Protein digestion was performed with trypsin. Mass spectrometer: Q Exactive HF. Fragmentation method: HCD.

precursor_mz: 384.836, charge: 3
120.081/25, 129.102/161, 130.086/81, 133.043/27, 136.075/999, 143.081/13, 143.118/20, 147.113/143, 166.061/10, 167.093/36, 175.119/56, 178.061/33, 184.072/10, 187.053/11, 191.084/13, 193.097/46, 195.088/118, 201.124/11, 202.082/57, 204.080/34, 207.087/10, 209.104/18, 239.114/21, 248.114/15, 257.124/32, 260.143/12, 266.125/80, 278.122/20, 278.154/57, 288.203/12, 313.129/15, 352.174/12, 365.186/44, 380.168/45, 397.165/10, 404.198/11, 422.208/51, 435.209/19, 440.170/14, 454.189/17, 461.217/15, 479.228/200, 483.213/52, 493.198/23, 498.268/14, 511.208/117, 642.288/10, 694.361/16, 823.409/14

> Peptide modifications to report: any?
No, none.

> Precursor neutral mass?
Neutral mass: 1151.486 Da; formula: (m/z − 1.00728) × 3.

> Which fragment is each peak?
147.113 = y1 +K, 278.154 = y2 +M, 365.186 = y3 +S, 422.208 = y4 +G, 479.228 = y5 +G, 642.288 = y6 +Y, 195.088 = b2 +GH, 266.125 = b3 +A, 397.165 = b4 +M, 454.189 = b5 +G, 511.208 = b6 +G, 129.102 = y1-H2O, 130.086 = y1-NH3, 260.143 = y2-H2O, 404.198 = y4-H2O, 461.217 = y5-H2O, 248.114 = b3-H2O, 493.198 = b6-H2O, 167.093 = a2, 483.213 = a6, 184.072 = int GGS-H2O, 202.082 = int GGS, 209.104 = int HA, 136.075 = Imm-Y

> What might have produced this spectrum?
GHAMGGYGGSMK (confidence 0.99)

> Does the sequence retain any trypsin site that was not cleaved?
Missed cleavages: none.

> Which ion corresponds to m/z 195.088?
m/z 195.088 is assigned as b2, that is, the first 2 residues (GH), charge 1+.

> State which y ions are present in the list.
y1, y2, y3, y4, y5 and y6.